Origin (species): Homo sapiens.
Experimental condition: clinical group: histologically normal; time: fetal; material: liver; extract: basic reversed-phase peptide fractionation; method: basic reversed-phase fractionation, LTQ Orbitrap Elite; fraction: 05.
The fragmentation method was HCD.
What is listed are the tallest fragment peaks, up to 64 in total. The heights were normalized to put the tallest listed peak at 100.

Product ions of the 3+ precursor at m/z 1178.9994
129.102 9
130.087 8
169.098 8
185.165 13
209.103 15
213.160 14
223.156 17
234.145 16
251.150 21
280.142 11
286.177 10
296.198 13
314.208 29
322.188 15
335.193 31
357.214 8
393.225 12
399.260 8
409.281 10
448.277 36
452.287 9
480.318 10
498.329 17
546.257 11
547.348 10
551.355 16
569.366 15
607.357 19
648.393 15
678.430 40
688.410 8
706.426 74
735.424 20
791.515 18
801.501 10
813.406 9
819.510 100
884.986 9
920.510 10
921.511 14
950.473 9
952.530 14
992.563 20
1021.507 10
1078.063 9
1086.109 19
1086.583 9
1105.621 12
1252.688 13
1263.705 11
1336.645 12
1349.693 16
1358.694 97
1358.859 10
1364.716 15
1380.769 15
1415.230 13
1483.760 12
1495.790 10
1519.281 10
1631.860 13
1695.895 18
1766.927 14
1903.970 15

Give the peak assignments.
y2 at 234.15, y3 at 335.19, y4 at 448.28, y5 at 547.35, y6 at 648.39, y7 at 735.42, y10 at 992.56, y18++ at 952.53, y21++ at 1086.11, b2 at 213.16, b3 at 314.21, b5 at 498.33, b6 at 569.37, b7 at 706.43, b8 at 819.51, b12 at 1263.71, b17++ at 884.99, b18++ at 920.51, y1-H2O at 129.10, y1-NH3 at 130.09, b3-H2O at 296.20, b4-H2O at 409.28, b5-H2O at 480.32, b6-H2O at 551.36, b7-H2O at 688.41, b8-H2O at 801.50, a2 at 185.17, a7 at 678.43, a8 at 791.52, internal-PA at 169.10, internal-AH at 209.10, internal-HL-CO at 223.16, internal-HL at 251.15, internal-AAH at 280.14, internal-TLA at 286.18, internal-AHL at 322.19, internal-LDK at 357.21, internal-LAAH at 393.23, internal-PAEFT at 546.26

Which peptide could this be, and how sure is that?
LVTLAAHLPAEFTPAVHASLDKFLASVSTVLTSK, 90%

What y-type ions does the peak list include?
y2, y3, y4, y5, y6, y7, y10, y18 and y21.